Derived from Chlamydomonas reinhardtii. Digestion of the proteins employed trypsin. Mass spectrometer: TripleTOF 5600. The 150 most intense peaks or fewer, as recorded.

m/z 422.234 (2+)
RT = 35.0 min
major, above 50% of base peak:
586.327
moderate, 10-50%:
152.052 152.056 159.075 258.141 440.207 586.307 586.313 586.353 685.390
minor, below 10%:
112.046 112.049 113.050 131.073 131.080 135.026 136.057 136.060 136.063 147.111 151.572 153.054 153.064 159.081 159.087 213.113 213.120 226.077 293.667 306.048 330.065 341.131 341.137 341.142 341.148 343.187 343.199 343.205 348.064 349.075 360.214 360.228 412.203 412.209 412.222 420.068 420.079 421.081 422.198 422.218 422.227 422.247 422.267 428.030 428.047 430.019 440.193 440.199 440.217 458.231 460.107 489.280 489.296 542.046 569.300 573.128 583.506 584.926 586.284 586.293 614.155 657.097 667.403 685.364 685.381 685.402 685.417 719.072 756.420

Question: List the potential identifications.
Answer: SAVPENVK (very likely)

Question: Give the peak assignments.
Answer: 131.080 -> a(2)+; 147.111 -> y(1)+; 159.075 -> b(2)+; 258.141 -> b(3)+; 293.667 -> y(5)++; 341.142 -> int PEN; 343.199 -> y(6)++; 360.228 -> y(3)+; 422.227 -> prec++; 569.300 -> y(5)-NH3+; 586.313 -> y(5)+; 685.390 -> y(6)+; 756.420 -> y(7)+

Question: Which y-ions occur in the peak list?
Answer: y1, y3, y5, y6 and y7.

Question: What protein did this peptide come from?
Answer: Chlorophyll a-b binding protein, chloroplastic (LhcI-1, Q75VZ0), residues 29 to 36; the same sequence is also encoded elsewhere (other genes: 1).

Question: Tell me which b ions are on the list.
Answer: b2 and b3.

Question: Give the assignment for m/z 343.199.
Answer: Assignment for m/z 343.199: y(6)++, i.e. the last 6 residues (VPENVK), charge 2+.